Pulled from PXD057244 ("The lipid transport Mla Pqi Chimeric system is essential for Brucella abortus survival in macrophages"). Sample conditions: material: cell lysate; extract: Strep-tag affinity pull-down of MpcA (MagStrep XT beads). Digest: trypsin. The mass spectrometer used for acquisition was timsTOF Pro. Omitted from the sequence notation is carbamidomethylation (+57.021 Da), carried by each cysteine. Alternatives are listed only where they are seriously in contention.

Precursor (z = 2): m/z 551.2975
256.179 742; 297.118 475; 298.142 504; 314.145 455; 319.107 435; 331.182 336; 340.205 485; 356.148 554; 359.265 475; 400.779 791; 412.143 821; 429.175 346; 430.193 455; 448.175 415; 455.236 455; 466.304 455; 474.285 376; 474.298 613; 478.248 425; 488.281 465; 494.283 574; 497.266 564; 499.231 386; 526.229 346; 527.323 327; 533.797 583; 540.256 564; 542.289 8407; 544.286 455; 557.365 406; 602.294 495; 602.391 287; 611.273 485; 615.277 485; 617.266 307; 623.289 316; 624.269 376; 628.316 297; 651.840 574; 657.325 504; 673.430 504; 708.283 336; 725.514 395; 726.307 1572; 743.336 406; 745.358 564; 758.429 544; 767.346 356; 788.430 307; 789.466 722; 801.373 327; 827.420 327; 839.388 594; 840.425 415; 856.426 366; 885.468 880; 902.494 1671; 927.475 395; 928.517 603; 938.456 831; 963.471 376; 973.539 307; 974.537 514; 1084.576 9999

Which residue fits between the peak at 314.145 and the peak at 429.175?
The gap equals 115.030 and corresponds to aspartate (D), which has a residue mass of 115.027.

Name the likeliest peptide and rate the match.
QANDAKDLVK - 0.99

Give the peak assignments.
542.289 p-H2O++ | 902.494 y8 | 726.307 b7-NH3 | 885.468 y8-NH3 | 938.456 b9-NH3 | 412.143 b4-NH3 | 474.298 y4 | 839.388 b8-NH3 | 673.430 y6 | 611.273 b6-NH3 | 297.118 b3-NH3 | 359.265 y3 | 314.145 b3 | 430.193 int. DAKD | 478.248 b9++ | 743.336 b7 | 856.426 b8 | 429.175 b4 | 973.539 y9 | 628.316 b6 | 602.391 y5